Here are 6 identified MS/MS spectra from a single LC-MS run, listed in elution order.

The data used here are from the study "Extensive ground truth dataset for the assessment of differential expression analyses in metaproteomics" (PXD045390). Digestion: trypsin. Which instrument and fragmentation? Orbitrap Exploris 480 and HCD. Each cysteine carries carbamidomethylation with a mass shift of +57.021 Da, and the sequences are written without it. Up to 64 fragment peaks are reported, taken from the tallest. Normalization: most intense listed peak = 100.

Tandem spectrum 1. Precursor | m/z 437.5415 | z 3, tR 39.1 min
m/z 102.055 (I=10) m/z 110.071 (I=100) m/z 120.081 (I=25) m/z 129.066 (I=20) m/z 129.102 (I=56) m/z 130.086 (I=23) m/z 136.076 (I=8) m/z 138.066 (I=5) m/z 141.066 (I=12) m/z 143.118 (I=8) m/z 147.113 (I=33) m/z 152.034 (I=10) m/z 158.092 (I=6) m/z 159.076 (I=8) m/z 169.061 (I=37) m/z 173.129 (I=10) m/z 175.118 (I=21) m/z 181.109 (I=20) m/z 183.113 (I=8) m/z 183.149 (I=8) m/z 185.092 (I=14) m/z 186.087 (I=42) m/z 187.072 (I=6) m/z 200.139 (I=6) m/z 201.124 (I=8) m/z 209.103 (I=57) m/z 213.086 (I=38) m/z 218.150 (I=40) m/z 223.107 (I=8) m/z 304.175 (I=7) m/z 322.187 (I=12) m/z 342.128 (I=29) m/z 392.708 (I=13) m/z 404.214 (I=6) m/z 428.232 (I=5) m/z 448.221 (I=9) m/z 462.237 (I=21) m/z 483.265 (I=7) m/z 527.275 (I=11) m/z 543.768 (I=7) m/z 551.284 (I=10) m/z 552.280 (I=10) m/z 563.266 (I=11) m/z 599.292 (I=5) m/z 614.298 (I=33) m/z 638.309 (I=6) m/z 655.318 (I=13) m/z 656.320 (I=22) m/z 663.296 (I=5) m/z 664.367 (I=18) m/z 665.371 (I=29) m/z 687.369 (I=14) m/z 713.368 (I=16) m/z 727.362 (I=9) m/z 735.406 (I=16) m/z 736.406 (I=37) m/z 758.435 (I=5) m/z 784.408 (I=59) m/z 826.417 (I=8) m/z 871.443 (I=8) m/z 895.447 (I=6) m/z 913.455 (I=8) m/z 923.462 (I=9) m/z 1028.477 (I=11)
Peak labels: 110.071 Imm-H, 784.408 y8, 129.102 y1-H2O, 186.087 b2, 218.150 y2, 169.061 b2-NH3, 147.113 y1, 342.128 int(PDE), 120.081 Imm-F, 130.086 y1-NH3, 392.708 y8++, 1028.477 y10, 563.266 y11++, 102.055 Imm-E, 448.221 y9-H2O++, 913.455 y9, 201.124 y2-NH3, 483.265 y5, 200.139 y2-H2O, 895.447 y9-H2O, 158.092 a2
Proposed peptide: GQPDEPGFGHAAK - 99%
Modified residues: none | Molecular formula: C57H83N17O19 | Residues the ladder does not order: G1-Q2, P6-F8, G9-A11
Likely interfering peptide: HAIFGEAK, 2+, precursor 436.73. Ions: 209.103 b2, 322.187 b3, 404.214 y4, 551.284 y5, 655.318 b6, 664.367 y6, 735.406 y7

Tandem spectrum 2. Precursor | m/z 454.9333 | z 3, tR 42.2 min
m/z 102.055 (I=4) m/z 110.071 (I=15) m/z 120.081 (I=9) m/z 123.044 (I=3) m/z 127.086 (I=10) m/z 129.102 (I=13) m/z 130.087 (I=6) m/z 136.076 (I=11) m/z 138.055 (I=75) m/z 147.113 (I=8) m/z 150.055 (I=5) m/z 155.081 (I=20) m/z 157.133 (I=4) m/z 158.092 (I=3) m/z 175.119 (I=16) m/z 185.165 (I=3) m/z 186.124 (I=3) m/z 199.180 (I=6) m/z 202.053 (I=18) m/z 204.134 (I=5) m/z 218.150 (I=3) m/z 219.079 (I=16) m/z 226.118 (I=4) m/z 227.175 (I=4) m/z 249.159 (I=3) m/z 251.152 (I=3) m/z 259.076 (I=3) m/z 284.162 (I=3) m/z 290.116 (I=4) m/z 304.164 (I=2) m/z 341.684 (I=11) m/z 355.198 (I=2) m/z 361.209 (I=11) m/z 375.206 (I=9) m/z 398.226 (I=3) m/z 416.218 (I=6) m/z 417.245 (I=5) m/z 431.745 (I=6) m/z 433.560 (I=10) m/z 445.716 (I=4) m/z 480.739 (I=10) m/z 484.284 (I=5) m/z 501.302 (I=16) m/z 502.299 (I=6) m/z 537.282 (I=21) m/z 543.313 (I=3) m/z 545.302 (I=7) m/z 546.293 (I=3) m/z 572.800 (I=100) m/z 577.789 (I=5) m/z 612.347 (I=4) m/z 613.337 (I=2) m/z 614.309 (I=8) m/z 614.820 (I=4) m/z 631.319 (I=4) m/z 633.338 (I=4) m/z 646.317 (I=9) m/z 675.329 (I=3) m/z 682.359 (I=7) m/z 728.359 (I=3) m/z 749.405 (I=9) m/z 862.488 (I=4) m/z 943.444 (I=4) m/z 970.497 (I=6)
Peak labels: 501.302 y5, 110.071 Imm-H, 129.102 y1-H2O, 749.405 b6, 375.206 b6++, 147.113 y1, 431.745 b7++, 130.087 y1-NH3, 484.284 b4, 862.488 b7, 612.347 b5, 218.150 y2, 185.165 a2, 251.152 y5++
Proposed peptide: IVRDQHLPSVAK - 99%
Modified residues: none | Molecular formula: C60H103N19O17 | Residues the ladder does not order: I1-D4, P8-V10

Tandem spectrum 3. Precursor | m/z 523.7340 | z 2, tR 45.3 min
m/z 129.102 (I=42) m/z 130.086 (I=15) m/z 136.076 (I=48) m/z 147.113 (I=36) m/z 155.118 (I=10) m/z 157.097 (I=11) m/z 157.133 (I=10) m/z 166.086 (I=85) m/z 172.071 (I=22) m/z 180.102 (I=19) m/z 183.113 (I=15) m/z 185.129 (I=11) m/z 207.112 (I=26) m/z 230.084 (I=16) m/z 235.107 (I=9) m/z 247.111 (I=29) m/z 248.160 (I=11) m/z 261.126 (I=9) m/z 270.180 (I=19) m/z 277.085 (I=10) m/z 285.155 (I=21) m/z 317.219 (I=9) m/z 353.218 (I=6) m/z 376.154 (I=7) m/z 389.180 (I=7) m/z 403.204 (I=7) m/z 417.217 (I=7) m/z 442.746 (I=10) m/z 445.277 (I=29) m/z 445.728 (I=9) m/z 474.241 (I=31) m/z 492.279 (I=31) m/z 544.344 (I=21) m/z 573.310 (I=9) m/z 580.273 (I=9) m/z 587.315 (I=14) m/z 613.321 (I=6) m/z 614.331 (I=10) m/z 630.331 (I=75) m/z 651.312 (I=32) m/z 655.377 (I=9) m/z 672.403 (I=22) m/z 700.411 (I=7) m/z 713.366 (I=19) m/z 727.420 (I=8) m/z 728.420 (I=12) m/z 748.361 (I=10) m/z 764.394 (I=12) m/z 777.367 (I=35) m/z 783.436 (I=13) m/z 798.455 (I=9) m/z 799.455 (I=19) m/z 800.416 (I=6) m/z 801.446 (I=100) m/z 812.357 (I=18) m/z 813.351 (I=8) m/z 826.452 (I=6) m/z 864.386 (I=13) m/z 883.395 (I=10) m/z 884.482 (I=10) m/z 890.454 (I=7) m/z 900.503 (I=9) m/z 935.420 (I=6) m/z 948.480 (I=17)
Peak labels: 136.076 Imm-Y, 129.102 y1-H2O, 147.113 y1, 207.112 a2, 812.357 y7, 130.086 y1-NH3, 883.395 y8, 748.361 y7-CH4SO, 235.107 b2
Proposed peptide: YAGQM(ox)DFAK - 90%
Modified residues: oxidation on M5 | Molecular formula: C46H67N11O15S | Residues the ladder does not order: G3-A8
Likely interfering peptide: GVIM(ox)GVANNR, 2+, precursor 523.77. Ions: 157.097 b2, 270.180 b3, 403.204 y3, 417.217 b4, 474.241 b5, 573.310 b6, 630.331 y6, 777.367 y7, 890.454 y8

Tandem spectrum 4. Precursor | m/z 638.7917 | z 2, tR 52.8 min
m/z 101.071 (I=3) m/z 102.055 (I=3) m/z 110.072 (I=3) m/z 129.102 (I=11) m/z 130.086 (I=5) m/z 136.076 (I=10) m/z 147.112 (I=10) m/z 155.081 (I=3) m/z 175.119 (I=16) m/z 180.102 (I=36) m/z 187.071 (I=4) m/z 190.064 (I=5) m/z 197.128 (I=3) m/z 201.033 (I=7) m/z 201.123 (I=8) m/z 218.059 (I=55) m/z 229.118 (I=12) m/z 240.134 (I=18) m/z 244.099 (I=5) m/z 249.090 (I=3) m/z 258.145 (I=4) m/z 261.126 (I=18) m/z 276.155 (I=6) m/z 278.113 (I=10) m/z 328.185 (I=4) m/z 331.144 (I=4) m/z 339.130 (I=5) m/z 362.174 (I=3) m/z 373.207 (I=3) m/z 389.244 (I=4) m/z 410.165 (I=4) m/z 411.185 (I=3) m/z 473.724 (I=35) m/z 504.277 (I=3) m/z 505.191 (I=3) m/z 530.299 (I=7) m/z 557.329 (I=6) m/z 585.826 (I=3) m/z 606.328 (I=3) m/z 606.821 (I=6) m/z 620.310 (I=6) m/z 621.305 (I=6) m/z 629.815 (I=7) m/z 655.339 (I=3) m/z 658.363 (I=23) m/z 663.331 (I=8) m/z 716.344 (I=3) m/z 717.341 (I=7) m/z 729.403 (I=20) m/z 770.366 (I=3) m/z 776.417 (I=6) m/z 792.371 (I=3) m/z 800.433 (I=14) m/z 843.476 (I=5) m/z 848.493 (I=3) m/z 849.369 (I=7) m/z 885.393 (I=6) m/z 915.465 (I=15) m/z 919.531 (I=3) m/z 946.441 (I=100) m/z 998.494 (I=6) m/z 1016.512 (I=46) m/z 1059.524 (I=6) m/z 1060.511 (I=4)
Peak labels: 946.441 y8, 218.059 b2, 473.724 y8++, 175.119 y1, 1059.524 y9, 190.064 a2, 331.144 b3, 504.277 y4, 792.371 y6, 101.071 Imm-Q, 102.055 Imm-E
Proposed peptide: GCIPGCQSIER - 99%
Modified residues: only the fixed ones | Molecular formula: C50H85N17O18S2 | Residues the ladder does not order: G1-C2, P4-G5, C6-Q7, S8-E10

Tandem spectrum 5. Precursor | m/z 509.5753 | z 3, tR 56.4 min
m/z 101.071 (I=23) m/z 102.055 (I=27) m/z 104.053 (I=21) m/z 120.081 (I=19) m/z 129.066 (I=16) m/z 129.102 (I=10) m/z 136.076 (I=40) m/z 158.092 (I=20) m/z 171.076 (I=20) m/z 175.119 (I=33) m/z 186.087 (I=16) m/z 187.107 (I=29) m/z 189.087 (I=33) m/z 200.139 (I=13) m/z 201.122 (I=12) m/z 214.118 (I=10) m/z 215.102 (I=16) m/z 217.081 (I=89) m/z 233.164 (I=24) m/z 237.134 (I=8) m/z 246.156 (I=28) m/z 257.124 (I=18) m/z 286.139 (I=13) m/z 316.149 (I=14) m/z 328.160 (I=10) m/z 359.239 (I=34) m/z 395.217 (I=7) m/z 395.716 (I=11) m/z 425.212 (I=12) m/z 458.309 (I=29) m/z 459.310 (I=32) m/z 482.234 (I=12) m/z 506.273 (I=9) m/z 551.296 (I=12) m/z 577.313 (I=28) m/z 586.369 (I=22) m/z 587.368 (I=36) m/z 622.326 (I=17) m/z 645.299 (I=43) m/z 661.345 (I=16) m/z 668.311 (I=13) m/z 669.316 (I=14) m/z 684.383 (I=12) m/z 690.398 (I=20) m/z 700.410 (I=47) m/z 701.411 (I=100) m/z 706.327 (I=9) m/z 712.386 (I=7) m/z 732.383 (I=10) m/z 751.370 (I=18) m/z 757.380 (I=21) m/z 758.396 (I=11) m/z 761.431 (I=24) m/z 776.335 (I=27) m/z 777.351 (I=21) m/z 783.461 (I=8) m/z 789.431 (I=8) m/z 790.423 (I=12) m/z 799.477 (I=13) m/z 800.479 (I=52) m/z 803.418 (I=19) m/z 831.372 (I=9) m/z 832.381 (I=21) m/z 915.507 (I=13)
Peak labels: 645.299 y5, 136.076 Imm-Y, 175.119 y1, 102.055 Imm-E, 776.335 y6, 104.053 Imm-M, 158.092 y1-NH3, 751.370 b7, 622.326 b6, 551.296 b5, 425.212 y3, 237.134 b2
Proposed peptide: HVLSNAEMGYSYR - 99%
Modified residues: none | Molecular formula: C66H99N19O21S | Residues the ladder does not order: H1-V2, L3-N5, G9-Y10, S11-Y12
Likely interfering peptide: TDVNQVLAR, 2+, precursor 508.28. Ions: 217.081 b2, 246.156 y2, 316.149 b3, 359.239 y3, 458.309 y4, 586.369 y5, 700.410 y6, 799.477 y7

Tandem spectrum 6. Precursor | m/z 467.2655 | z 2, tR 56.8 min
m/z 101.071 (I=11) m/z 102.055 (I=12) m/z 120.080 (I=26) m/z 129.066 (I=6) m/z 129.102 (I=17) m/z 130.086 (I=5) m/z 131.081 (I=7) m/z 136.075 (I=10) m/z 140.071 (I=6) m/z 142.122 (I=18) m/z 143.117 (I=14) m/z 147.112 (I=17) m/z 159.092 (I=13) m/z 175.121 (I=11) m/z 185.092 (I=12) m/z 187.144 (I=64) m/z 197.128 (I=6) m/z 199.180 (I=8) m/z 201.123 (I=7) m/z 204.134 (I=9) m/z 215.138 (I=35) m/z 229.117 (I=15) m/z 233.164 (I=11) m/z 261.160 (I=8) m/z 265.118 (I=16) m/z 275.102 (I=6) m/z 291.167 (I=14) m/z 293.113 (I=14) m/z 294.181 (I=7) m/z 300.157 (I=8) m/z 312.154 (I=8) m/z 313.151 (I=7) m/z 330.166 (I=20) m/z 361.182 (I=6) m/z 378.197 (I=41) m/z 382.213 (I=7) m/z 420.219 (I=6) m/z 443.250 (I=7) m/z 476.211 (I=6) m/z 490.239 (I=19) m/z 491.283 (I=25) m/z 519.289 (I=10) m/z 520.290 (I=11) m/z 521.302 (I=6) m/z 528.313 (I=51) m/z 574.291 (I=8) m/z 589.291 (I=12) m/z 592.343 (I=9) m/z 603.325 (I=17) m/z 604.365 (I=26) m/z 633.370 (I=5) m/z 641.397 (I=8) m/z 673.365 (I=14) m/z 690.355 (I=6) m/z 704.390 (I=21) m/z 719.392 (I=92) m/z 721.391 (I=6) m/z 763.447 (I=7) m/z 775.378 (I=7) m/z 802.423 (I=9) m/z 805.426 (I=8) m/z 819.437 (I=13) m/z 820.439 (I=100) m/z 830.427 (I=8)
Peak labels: 820.439 y8, 719.392 y7, 187.144 a2, 378.197 y4, 215.138 b2, 604.365 y6, 491.283 y5, 330.166 b3, 147.112 y1, 129.102 y1-H2O, 229.117 int(DL), 291.167 y3, 802.423 y8-H2O, 204.134 y2, 312.154 b3-H2O, 443.250 b4, 201.123 int(IS), 197.128 b2-H2O, 130.086 y1-NH3
Proposed peptide: ITDLISSGK - 99%
Modified residues: none | Molecular formula: C40H72N10O15 | Residues the ladder does not order: none